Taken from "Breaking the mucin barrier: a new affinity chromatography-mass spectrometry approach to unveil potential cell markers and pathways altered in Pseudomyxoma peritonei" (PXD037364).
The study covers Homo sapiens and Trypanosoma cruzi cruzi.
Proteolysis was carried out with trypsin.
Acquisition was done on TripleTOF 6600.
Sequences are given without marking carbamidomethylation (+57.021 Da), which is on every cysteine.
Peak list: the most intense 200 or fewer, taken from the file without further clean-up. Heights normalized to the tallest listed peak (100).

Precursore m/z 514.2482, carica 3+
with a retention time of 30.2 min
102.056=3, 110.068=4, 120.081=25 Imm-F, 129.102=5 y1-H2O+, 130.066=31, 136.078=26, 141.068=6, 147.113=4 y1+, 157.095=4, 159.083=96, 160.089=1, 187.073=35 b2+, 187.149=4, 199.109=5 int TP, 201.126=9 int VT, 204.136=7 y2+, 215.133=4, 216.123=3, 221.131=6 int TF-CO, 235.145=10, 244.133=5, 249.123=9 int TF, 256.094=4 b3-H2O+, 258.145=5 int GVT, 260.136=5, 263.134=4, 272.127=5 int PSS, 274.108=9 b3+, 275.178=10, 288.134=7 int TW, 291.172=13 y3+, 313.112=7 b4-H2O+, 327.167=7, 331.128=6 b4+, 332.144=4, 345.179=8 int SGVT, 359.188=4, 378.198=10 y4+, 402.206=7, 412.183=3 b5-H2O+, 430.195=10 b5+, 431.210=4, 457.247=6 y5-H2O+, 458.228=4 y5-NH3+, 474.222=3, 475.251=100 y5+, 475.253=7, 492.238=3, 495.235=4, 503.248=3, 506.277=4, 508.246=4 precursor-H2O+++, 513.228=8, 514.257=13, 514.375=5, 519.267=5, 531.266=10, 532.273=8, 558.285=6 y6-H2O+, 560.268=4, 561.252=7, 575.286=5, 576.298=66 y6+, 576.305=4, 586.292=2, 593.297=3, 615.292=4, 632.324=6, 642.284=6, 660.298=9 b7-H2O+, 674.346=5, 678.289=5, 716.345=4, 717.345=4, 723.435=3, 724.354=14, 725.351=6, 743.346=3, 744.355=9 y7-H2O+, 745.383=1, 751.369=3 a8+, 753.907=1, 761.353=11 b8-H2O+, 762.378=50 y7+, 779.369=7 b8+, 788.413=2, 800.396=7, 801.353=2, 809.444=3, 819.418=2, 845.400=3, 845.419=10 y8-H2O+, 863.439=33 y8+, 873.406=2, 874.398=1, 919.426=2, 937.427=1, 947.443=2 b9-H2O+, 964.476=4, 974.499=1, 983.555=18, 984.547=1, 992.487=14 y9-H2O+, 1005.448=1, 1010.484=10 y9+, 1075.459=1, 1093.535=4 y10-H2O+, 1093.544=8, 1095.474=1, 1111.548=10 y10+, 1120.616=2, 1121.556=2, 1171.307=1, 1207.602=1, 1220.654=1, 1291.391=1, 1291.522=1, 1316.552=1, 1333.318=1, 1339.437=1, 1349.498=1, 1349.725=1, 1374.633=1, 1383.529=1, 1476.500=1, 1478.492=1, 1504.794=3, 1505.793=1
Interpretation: DASGVTFTWTPSSGK
Match confidence: 99%
Error: +1.4 ppm | Intensity explained: 54% | Bonds covered: 13 of 14 | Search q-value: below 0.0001 | Precursor neutral mass: 1539.723 Da | Stretches of unproven order: D1-A2